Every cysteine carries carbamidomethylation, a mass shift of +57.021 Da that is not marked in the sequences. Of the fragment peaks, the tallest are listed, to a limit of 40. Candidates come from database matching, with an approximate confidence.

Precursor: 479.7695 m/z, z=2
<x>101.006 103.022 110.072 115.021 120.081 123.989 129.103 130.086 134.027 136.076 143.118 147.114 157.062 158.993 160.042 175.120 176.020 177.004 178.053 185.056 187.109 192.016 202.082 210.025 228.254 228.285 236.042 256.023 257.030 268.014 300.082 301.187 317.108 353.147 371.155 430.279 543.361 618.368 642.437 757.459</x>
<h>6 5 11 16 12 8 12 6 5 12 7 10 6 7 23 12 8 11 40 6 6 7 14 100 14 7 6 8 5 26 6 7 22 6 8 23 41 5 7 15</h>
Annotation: y1+ (175.120); y4+ (430.279); y5+ (543.361); y6+ (642.437); y7+ (757.459); b2+ (202.082); b3+ (317.108); b2-NH3+ (185.056); b3-NH3+ (300.082)
Candidates, best first:
#1 SNDVLAALR - 99%
Modified residues: none
Monoisotopic mass: 957.5243 Da
Precursor mass error: +0.1 ppm
Intensity explained: 27%
Observed mass: 957.524 Da
Termini: one end was not made by the enzyme

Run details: The origin of the sample is Temnothorax nylanderi. The proteins were cleaved with trypsin. Instrument and fragmentation method: Q Exactive HF, HCD.